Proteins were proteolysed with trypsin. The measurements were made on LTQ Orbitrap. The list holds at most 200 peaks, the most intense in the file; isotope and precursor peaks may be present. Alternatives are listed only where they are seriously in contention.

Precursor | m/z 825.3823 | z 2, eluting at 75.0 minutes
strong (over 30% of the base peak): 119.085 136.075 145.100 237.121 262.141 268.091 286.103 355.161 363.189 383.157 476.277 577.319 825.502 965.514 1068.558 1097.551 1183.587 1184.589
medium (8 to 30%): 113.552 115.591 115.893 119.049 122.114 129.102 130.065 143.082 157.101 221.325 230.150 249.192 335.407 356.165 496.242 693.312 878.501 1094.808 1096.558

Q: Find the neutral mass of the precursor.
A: 1648.750 Da [(m/z − 1.00728) × 2].

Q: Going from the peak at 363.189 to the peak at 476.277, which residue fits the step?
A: They sit 113.088 apart, and that matches leucine or isoleucine (L/I) (residue mass 113.084).

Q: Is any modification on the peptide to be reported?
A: No, there is none to report.

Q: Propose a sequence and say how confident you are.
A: DSTYSMSSTLTLTKD (99%)

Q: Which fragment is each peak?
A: y11 at 1183.587 | b3-H2O at 286.103 | y9 at 965.514 | y2 at 262.141 | y5 at 577.319 | y11 iso1 at 1184.589 | y3 at 363.189 | y4 at 476.277 | imm(Y) at 136.075 | y10 at 1096.558 | TK internal at 230.150

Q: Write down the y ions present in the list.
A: y2, y3, y4, y5, y9, y10 and y11.

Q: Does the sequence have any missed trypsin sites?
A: 1 (after K14).

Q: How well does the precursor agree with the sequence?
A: Referenced to the computed m/z of 825.3824, the error is -0.1 ppm.